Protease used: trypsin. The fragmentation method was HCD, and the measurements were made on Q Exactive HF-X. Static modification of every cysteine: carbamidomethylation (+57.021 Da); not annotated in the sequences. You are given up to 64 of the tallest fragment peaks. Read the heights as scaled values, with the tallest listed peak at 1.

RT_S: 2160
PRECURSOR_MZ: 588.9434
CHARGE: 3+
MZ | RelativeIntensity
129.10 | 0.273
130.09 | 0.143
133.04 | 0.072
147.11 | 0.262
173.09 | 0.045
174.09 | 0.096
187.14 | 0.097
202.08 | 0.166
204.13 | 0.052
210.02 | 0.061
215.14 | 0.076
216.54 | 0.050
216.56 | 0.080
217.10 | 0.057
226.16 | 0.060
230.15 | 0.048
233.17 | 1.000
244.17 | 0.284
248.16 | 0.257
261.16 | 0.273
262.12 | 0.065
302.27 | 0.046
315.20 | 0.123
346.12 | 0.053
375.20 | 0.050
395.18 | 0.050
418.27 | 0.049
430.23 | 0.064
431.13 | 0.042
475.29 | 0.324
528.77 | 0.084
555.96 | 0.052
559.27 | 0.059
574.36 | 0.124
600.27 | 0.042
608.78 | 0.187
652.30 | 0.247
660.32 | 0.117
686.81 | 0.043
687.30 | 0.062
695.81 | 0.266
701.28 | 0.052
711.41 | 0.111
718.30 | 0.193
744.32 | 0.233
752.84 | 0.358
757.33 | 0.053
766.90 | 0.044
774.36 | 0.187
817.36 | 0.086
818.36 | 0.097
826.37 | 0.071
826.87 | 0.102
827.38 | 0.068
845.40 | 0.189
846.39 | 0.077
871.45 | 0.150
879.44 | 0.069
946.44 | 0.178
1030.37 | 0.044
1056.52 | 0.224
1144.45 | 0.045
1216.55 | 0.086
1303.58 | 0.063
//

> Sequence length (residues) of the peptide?
Its length is 16 residues.

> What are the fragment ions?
{"147.11": "y(1) +K", "248.16": "y(2) +T", "418.27": "y(4) +GI", "475.29": "y(5) +G", "574.36": "y(6) +V", "711.41": "y(7) +H", "871.45": "y(8) +C", "1056.52": "y(10) +GQ", "528.77": "y(10)^2", "1216.55": "y(11) +C", "608.78": "y(11)^2", "1303.58": "y(12) +S", "652.30": "y(12)^2", "695.81": "y(13)^2 +S", "752.84": "y(14)^2 +N", "826.37": "y(15)^2 +F", "261.16": "b(2) +LF", "375.20": "b(3) +N", "129.10": "y(1)-H2O", "130.09": "y(1)-NH3", "230.15": "y(2)-H2O", "600.27": "y(11)-NH3^2", "686.81": "y(13)-H2O^2", "687.30": "y(13)-NH3^2", "744.32": "y(14)-NH3^2", "817.36": "y(15)-H2O^2", "233.17": "a(2)", "174.09": "internal NS-CO", "187.14": "internal IT-CO", "202.08": "internal NS", "215.14": "internal IT", "262.12": "internal FN", "346.12": "internal CGQ", "133.04": "immonium C(cam)", "826.87": "y(15)^2 isotope"}

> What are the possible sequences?
1. LFNSSCGQCHVGGITK [99%]